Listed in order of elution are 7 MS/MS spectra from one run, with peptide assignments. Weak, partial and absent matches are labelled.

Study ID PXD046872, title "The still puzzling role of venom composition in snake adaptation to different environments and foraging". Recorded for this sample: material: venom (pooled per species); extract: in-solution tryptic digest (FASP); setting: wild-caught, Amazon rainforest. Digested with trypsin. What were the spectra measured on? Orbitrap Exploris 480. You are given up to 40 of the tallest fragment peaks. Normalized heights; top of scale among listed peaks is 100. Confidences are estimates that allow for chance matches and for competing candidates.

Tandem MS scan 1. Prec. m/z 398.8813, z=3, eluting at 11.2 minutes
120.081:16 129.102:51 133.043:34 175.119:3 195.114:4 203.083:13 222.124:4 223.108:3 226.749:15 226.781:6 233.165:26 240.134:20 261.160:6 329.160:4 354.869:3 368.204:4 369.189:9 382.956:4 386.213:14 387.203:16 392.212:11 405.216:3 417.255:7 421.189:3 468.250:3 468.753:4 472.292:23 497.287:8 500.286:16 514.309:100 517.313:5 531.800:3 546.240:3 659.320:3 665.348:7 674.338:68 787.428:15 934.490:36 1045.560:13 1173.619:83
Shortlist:
1. EKFIC[Carbamidomethyl]PNRK as its M+3 isotope, probability 0.90
Mods: carbamidomethylation on C5; Order not shown by the fragments: N7-K9
Fragment matches: 120.081 -> immonium F; 129.102 -> y1-H2O+; 133.043 -> immonium C(cam); 233.165 -> internal-FI-CO; 240.134 -> b2-H2O+; 261.160 -> internal-FI; 329.160 -> y5-NH3++; 354.869 -> y8+++; 368.204 -> internal-PNR; 387.203 -> b3-H2O+; 392.212 -> parent-NH3+++; 405.216 -> b3+; 417.255 -> y3+; 421.189 -> internal-FIC[Carbamidomethyl]; 497.287 -> y4-NH3+; 500.286 -> b4-H2O+; 514.309 -> y4+; 531.800 -> y8++; 674.338 -> y5+; 787.428 -> y6+; 934.490 -> y7+; 1045.560 -> y8-NH3+

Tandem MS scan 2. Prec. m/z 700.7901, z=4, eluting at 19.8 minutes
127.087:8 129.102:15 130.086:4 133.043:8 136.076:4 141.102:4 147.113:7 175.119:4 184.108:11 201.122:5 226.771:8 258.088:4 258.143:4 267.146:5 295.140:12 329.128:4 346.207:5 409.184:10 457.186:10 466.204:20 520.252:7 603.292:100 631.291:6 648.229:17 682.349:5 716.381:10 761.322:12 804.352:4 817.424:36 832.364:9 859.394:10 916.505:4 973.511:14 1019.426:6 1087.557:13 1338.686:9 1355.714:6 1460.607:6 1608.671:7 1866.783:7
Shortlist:
1. RSEC[Carbamidomethyl]DIAESC[Carbamidomethyl]TGQSAEC[Carbamidomethyl]PTDDFHK, probability 0.90
Mods: carbamidomethylation on C4, carbamidomethylation on C10 and carbamidomethylation on C17; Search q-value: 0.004; Protein: Snake venom metalloproteinase (A0A1L8D5X6); Order not shown by the fragments: R1-I6, E8-E16, P18-H23
Fragment matches: 129.102 -> y1-H2O+; 130.086 -> y1-NH3+; 133.043 -> immonium C(cam); 147.113 -> y1+; 267.146 -> y2-NH3+; 761.322 -> b6+; 832.364 -> b7+; 859.394 -> y7+; 1019.426 -> y8+

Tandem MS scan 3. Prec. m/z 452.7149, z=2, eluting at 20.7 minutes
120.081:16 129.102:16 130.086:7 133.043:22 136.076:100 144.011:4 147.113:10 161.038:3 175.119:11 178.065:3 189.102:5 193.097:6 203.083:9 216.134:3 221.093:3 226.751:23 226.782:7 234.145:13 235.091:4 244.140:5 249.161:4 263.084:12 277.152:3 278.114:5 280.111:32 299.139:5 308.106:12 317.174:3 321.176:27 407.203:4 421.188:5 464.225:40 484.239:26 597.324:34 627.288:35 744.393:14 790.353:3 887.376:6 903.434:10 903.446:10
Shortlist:
1. C[Carbamidomethyl]FLYSSK, probability 0.99
Mods: carbamidomethylation on C1; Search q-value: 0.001; Protein: Snake venom metalloproteinase (A0A1L8D646); Order not shown by the fragments: none
Fragment matches: 120.081 -> immonium F; 129.102 -> y1-H2O+; 130.086 -> y1-NH3+; 133.043 -> a1+; 136.076 -> immonium Y; 147.113 -> y1+; 216.134 -> y2-H2O+; 234.145 -> y2+; 249.161 -> internal-LY-CO; 277.152 -> internal-LY; 280.111 -> a2+; 308.106 -> b2+; 321.176 -> y3+; 421.188 -> b3+; 484.239 -> y4+; 597.324 -> y5+; 744.393 -> y6+

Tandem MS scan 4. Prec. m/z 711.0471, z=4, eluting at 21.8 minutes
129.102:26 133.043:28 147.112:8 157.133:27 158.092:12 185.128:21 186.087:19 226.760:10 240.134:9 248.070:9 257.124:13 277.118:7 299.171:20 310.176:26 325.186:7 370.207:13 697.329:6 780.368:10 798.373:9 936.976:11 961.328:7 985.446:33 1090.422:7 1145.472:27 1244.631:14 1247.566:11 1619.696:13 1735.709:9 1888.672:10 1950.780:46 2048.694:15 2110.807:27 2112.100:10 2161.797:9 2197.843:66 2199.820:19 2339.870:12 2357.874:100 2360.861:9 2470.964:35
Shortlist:
1. IANALC[Carbamidomethyl]SC[Carbamidomethyl]SEDC[Carbamidomethyl]LEKKDC[Carbamidomethyl]C[Carbamidomethyl]TDYK as its M+1 isotope, probability 0.99
Mods: carbamidomethylation on C6, carbamidomethylation on C8, carbamidomethylation on C12, carbamidomethylation on C18 and carbamidomethylation on C19; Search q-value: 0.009; Protein: BATXPDE1 (A0A1L8D6B7); Order not shown by the fragments: I1-A2, S9-K16, D17-D21
Fragment matches: 129.102 -> y1-H2O+; 133.043 -> immonium C(cam); 147.112 -> y1+; 157.133 -> a2+; 158.092 -> internal-AN-CO; 185.128 -> b2+; 186.087 -> internal-AN; 248.070 -> internal-C[Carbamidomethyl]S; 257.124 -> internal-ANA; 299.171 -> b3+; 310.176 -> y2+; 370.207 -> b4+; 961.328 -> y7+; 1090.422 -> y17-H2O++; 1950.780 -> y15+; 2110.807 -> y16+; 2197.843 -> y17+; 2339.870 -> y18-H2O+; 2357.874 -> y18+; 2470.964 -> y19+

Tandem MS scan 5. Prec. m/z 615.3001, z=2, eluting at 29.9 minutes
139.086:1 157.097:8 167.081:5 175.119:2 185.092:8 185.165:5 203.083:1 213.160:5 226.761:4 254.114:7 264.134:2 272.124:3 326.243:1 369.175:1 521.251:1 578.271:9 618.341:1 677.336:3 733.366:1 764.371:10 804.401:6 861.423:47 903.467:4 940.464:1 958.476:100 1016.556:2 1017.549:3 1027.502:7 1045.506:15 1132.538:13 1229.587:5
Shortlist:
1. PSSPPSVGSVC[Carbamidomethyl]R, probability 0.99
Mods: carbamidomethylation on C11; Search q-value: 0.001; Order not shown by the fragments: S9-C11
Fragment matches: 157.097 -> a2+; 167.081 -> b2-H2O+; 175.119 -> y1+; 185.092 -> b2+; 254.114 -> b3-H2O+; 272.124 -> b3+; 369.175 -> b4+; 521.251 -> y4+; 578.271 -> y5+; 677.336 -> y6+; 764.371 -> y7+; 861.423 -> y8+; 940.464 -> y9-H2O+; 958.476 -> y9+; 1027.502 -> y10-H2O+; 1045.506 -> y10+; 1132.538 -> y11+; 1229.587 -> parent+

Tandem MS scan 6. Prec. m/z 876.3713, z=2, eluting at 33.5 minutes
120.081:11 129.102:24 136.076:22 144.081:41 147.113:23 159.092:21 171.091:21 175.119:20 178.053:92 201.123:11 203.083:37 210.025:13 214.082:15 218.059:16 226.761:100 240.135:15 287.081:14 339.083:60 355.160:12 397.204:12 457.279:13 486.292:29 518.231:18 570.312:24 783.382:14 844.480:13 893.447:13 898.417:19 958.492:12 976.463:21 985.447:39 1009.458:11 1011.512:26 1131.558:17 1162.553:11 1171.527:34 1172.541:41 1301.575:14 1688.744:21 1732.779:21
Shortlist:
1. GC[Carbamidomethyl]SFEWSDGTDLSYK, probability 0.90
Mods: carbamidomethylation on C2; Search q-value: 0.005; Order not shown by the fragments: G1-C2, S3-E5, G9-L12, S13-Y14
Fragment matches: 120.081 -> immonium F; 129.102 -> y1-H2O+; 136.076 -> immonium Y; 147.113 -> y1+; 159.092 -> immonium W; 218.059 -> b2+; 287.081 -> b3-H2O+; 397.204 -> y3+; 783.382 -> y7+; 898.417 -> y8+; 985.447 -> y9+; 1171.527 -> y10+; 1172.541 -> y10+ isotope

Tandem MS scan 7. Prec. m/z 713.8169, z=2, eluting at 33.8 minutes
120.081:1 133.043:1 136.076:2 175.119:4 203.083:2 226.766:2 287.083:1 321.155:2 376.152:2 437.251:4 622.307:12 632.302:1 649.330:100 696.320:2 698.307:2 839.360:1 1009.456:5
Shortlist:
1. [Carbamyl]-TC[Carbamidomethyl]IGLEEDSGFR, probability 0.40
Fragment matches: 120.081 -> immonium F; 133.043 -> immonium C(cam); 175.119 -> y1+; 287.083 -> b2-H2O+; 839.360 -> y7+; 1009.456 -> y9+